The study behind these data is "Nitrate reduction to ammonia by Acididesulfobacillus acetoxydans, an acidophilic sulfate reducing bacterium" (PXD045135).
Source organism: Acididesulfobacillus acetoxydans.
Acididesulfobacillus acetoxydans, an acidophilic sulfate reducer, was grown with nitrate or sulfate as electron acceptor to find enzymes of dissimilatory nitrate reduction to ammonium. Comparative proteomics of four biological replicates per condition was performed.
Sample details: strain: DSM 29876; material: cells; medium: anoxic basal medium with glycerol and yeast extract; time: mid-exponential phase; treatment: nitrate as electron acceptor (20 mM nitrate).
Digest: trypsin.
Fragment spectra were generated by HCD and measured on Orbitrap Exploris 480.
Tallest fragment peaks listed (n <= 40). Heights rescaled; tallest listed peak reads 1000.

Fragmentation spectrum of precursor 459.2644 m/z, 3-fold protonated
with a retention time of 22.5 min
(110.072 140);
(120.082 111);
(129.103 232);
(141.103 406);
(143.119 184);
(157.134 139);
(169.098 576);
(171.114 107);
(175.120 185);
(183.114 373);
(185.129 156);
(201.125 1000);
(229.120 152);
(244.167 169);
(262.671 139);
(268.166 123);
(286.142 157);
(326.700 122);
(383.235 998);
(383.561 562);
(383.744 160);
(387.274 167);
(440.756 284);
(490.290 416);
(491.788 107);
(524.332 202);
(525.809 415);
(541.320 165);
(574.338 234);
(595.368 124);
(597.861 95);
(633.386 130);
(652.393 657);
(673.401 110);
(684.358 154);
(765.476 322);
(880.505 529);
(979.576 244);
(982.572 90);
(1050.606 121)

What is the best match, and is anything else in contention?
#1 EVPAVDLGAHVIR - 0.99

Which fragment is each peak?
110.072 is Imm-H; 141.103 is int. PA-CO; 143.119 is int. AV-CO; 169.098 is int. PA; 171.114 is int. AV; 175.120 is y1; 201.125 is a2; 229.120 is b2; 262.671 is y4²⁺; 268.166 is int. VPA; 286.142 is int. AVD; 326.700 is y6²⁺; 387.274 is y3; 440.756 is y8²⁺; 490.290 is y9²⁺; 524.332 is y4; 525.809 is y10²⁺; 574.338 is y11²⁺; 595.368 is y5; 652.393 is y6; 765.476 is y7; 880.505 is y8; 979.576 is y9; 1050.606 is y10